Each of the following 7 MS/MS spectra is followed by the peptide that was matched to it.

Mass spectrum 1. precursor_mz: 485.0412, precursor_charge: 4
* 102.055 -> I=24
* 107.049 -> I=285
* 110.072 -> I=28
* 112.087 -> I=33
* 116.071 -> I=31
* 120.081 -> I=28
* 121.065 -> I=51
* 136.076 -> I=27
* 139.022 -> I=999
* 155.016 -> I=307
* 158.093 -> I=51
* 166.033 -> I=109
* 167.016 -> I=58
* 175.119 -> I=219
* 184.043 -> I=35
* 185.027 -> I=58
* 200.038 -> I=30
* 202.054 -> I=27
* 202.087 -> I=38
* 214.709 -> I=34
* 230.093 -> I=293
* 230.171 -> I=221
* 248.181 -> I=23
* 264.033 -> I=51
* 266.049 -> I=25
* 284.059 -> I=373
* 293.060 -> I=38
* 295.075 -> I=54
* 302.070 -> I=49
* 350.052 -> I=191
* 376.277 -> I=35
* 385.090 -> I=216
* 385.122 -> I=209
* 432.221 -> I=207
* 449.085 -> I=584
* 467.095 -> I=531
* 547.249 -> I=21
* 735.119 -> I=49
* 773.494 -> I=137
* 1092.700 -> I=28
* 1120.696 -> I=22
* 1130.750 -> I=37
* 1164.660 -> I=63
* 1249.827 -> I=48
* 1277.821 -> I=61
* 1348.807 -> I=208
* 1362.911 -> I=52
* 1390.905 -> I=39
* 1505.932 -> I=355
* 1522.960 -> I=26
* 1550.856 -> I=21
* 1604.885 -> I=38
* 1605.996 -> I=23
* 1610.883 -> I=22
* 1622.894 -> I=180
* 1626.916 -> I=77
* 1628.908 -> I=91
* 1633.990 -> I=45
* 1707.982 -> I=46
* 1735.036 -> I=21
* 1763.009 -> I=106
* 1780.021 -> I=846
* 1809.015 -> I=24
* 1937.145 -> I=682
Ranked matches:
1) (tmt)-AK(tmt)DK(tmt)FLDQER: 0.99
Taxon: Homo sapiens
Matched peaks: 102.055 = imm. E | 112.087 = imm. R-NH3 | 120.081 = imm. F | 158.093 = y1-NH3 | 175.119 = y1 | 230.171 = whole tag | 432.221 = y3 | 547.249 = y4 | 773.494 = b3 | 1130.750 = b4 | 1164.660 = y7 | 1249.827 = a5 | 1277.821 = b5 | 1362.911 = a6 | 1390.905 = b6 | 1505.932 = b7 | 1605.996 = a8 | 1633.990 = b8 | 1937.145 = parent

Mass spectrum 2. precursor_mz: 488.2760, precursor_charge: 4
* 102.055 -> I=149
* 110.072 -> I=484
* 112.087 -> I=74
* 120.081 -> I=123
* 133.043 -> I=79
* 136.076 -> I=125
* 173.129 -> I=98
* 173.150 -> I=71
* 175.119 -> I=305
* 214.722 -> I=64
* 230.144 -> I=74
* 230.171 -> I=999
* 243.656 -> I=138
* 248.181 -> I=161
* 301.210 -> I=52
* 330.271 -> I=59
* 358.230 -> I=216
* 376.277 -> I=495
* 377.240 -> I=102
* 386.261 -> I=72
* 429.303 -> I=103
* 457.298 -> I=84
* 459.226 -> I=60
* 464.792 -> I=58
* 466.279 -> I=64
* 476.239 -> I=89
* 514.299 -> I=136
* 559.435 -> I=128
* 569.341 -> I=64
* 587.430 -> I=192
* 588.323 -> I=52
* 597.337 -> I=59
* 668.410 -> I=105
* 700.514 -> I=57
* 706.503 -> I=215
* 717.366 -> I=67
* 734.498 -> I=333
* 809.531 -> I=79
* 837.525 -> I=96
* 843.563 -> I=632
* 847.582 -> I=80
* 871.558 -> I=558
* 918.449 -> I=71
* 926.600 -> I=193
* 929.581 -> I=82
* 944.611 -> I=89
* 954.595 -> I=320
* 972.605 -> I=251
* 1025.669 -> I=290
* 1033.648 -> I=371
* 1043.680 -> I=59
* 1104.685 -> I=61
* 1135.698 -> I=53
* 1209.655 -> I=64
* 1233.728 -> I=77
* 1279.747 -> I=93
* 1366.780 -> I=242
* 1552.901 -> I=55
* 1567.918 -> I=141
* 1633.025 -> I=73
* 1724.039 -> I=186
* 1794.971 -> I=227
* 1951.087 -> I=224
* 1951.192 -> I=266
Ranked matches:
1) (tmt)-K(tmt)LFADAEEEQRR: 0.99
Taxon: Homo sapiens
Matched peaks: 102.055 = imm. E | 112.087 = imm. R-NH3 | 120.081 = imm. F | 175.119 = y1 | 230.144 = y3++ | 230.171 = whole tag | 459.226 = y7++ | 559.435 = a1 | 587.430 = b1 | 588.323 = y4 | 700.514 = b2 | 717.366 = y5 | 847.582 = b3 | 1033.648 = b5 | 1104.685 = b6 | 1233.728 = b7

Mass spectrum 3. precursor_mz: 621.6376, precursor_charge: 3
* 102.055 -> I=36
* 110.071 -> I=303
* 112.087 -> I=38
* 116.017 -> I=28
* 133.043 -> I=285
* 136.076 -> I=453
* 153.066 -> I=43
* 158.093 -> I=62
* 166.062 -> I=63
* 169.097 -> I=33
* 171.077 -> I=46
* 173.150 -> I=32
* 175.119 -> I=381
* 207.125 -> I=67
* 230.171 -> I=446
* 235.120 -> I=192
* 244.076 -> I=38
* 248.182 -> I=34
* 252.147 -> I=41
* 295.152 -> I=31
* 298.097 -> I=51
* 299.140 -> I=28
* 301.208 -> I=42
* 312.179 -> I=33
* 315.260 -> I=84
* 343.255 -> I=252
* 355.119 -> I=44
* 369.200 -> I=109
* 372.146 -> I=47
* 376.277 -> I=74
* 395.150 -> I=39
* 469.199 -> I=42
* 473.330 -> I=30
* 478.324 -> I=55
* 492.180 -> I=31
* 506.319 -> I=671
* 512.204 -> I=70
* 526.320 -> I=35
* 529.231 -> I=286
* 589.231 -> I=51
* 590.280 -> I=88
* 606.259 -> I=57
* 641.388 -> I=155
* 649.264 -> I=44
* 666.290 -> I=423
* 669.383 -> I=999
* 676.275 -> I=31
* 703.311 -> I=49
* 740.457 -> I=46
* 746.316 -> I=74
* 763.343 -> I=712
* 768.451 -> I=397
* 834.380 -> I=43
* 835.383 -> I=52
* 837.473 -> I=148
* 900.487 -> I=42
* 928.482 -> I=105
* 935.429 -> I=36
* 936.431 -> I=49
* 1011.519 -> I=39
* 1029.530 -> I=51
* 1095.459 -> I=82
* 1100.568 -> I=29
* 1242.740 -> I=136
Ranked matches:
1) (tmt)-LYYVC(cam)TAPHC(cam)GHR: 0.99
Taxon: Homo sapiens
Matched peaks: 110.071 = imm. H | 112.087 = imm. R-NH3 | 133.043 = imm. C(cam) | 136.076 = imm. Y | 158.093 = y1-NH3 | 169.097 = AP internal | 175.119 = y1 | 207.125 = PH-CO internal | 230.171 = whole tag | 235.120 = PH internal | 295.152 = y2-NH3 | 298.097 = HC(cam) internal | 312.179 = y2 | 315.260 = a1 | 343.255 = b1 | 355.119 = HC(cam)G internal | 369.200 = y3 | 395.150 = PHC(cam) internal | 478.324 = a2 | 492.180 = HC(cam)GH internal | 506.319 = b2 | 512.204 = y4-NH3 | 529.231 = y4 | 589.231 = PHC(cam)GH internal | 641.388 = a3 | 649.264 = y5-NH3 | 666.290 = y5 | 669.383 = b3 | 740.457 = a4 | 746.316 = y6-NH3 | 763.343 = y6 | 768.451 = b4 | 834.380 = y7 | 900.487 = a5 | 928.482 = b5 | 935.429 = y8 | 1011.519 = b6-H2O | 1029.530 = b6 | 1095.459 = y9 | 1100.568 = b7

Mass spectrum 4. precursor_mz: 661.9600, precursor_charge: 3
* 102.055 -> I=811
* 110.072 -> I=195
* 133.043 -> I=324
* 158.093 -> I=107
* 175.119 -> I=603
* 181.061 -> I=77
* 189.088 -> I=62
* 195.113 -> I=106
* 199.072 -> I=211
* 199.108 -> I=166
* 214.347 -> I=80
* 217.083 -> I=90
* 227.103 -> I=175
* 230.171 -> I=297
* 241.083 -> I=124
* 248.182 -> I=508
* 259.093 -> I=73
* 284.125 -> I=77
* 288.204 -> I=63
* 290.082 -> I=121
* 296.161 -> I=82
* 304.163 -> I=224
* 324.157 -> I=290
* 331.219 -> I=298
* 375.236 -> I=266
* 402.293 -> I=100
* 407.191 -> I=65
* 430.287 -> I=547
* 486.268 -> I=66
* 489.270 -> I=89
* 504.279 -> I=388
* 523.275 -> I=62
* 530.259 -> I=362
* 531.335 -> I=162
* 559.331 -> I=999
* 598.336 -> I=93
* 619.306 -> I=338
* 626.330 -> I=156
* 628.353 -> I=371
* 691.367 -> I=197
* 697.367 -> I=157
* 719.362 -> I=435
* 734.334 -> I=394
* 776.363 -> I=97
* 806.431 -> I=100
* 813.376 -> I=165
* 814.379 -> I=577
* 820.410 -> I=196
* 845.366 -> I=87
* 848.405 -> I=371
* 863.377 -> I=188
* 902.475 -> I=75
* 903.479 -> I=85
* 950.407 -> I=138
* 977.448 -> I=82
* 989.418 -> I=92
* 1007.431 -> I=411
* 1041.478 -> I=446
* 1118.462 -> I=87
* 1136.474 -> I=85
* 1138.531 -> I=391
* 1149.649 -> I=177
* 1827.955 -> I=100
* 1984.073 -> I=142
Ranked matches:
1) (tmt)-TVEC(cam)EEGSEDDESLR: 0.99
Taxon: Homo sapiens
Matched peaks: 102.055 = imm. E | 133.043 = imm. C(cam) | 158.093 = y1-NH3 | 175.119 = y1 | 189.088 = SE-CO internal | 199.072 = SE-H2O internal | 217.083 = SE internal | 230.171 = whole tag | 241.083 = EE-H2O internal | 259.093 = EE internal | 288.204 = y2 | 290.082 = EC(cam) internal | 331.219 = b1 | 375.236 = y3 | 402.293 = a2 | 430.287 = b2 | 486.268 = y4-H2O | 504.279 = y4 | 531.335 = a3 | 559.331 = b3 | 619.306 = y5 | 691.367 = a4 | 719.362 = b4 | 734.334 = y6 | 820.410 = a5 | 845.366 = y7-H2O | 848.405 = b5 | 863.377 = y7 | 950.407 = y8 | 977.448 = b6 | 989.418 = y9-H2O | 1007.431 = y9 | 1118.462 = y10-H2O | 1136.474 = y10

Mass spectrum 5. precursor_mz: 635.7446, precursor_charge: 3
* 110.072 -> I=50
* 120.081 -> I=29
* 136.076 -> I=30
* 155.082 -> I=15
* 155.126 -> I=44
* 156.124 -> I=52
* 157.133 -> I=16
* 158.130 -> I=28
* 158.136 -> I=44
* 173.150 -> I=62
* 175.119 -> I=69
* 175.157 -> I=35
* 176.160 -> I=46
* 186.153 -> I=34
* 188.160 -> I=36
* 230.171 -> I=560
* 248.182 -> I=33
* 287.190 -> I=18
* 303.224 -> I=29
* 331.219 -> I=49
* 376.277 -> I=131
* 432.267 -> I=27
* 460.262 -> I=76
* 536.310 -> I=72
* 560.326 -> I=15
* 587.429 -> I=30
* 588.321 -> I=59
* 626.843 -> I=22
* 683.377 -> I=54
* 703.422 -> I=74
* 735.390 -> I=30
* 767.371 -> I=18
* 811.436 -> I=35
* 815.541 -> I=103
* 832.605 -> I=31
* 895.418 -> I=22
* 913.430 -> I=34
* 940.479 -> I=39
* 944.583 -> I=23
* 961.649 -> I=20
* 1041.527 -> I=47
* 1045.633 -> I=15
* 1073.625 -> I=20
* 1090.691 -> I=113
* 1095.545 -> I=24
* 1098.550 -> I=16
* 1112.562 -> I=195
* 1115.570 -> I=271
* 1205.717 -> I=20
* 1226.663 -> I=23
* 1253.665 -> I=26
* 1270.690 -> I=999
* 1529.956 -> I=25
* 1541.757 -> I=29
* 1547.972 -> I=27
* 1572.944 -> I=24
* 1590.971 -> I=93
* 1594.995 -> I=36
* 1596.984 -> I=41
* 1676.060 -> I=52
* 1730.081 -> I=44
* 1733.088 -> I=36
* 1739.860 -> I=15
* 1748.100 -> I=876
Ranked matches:
1) (tmt)-K(tmt)LDEEVK(tmt)K(tmt): 0.90
Taxon: Homo sapiens
Matched peaks: 230.171 = whole tag | 376.277 = y1 | 587.429 = b1 | 815.541 = b3 | 832.605 = y3 | 944.583 = b4 | 961.649 = y4 | 1045.633 = a5 | 1073.625 = b5 | 1090.691 = y5 | 1205.717 = y6 | 1529.956 = b7

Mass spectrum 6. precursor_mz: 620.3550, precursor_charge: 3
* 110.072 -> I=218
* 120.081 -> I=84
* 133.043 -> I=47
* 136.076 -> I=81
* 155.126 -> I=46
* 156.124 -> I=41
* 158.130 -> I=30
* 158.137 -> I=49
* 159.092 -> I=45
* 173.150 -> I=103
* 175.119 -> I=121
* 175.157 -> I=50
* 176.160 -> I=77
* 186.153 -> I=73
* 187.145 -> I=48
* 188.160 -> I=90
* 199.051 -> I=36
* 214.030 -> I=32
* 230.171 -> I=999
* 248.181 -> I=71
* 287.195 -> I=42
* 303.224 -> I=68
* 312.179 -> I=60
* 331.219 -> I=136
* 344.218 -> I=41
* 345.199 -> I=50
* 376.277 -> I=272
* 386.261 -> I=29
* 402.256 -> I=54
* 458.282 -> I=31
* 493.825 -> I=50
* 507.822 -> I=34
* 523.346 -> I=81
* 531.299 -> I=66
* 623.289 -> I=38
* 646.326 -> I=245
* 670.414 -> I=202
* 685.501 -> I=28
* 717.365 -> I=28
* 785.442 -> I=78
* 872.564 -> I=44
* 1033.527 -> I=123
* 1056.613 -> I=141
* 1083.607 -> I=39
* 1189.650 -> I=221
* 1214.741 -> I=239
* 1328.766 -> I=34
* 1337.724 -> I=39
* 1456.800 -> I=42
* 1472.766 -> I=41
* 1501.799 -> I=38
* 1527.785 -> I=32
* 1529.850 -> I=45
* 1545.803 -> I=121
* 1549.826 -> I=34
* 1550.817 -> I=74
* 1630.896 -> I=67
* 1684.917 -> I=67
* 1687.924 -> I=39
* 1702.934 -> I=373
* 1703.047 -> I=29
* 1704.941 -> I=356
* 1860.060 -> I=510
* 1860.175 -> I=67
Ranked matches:
1) (tmt)-TAEDAK(tmt)DFFK(tmt): 0.99
Taxon: Homo sapiens
Matched peaks: 120.081 = imm. F | 230.171 = whole tag | 303.224 = a1 | 331.219 = b1 | 376.277 = y1 | 402.256 = b2 | 523.346 = y2 | 531.299 = b3 | 646.326 = b4 | 670.414 = y3 | 717.365 = b5 | 785.442 = y4 | 1056.613 = b6-H2O | 1189.650 = b7 | 1328.766 = y7

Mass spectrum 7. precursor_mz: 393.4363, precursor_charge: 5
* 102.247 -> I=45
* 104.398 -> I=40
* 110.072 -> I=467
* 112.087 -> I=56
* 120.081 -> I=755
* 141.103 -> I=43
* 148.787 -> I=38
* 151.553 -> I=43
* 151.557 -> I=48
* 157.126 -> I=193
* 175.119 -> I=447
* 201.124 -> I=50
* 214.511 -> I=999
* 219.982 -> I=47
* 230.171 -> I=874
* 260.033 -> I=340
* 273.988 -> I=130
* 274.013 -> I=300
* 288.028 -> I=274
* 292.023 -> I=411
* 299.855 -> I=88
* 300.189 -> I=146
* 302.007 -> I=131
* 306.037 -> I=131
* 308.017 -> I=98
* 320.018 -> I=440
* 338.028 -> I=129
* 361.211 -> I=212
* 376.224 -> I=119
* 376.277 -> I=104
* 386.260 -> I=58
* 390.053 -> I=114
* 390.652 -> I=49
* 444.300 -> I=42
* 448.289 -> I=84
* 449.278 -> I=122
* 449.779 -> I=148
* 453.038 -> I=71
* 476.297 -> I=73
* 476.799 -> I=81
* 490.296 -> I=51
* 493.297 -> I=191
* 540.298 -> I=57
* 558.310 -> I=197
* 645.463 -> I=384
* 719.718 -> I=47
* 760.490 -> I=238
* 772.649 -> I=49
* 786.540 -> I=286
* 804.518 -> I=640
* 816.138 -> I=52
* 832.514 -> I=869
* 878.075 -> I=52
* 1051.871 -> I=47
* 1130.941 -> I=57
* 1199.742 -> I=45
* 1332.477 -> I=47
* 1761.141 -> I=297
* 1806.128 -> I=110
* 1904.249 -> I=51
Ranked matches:
1) (tmt)-MNK(tmt)FSHDLK(tmt)R: 0.99
Taxon: Homo sapiens
Matched peaks: 110.072 = imm. H | 112.087 = imm. R-NH3 | 120.081 = imm. F | 175.119 = y1 | 230.171 = whole tag | 299.855 = y5+++ | 361.211 = b1 | 449.278 = y5++ | 490.296 = b4++ | 645.463 = y3 | 760.490 = y4 | 804.518 = a3 | 832.514 = b3

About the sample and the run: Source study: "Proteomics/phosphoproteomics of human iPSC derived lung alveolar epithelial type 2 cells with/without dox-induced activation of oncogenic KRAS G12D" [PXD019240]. The sample analysed here came from Homo sapiens. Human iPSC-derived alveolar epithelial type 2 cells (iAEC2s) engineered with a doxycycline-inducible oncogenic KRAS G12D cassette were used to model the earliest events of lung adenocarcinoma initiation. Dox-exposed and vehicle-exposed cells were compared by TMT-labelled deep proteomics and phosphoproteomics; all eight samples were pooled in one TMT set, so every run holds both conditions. The digest was prepared with trypsin. Run on Q Exactive HF-X. These are deconvoluted peaks, so an ion of higher charge, the precursor included, can appear at its 1+ m/z.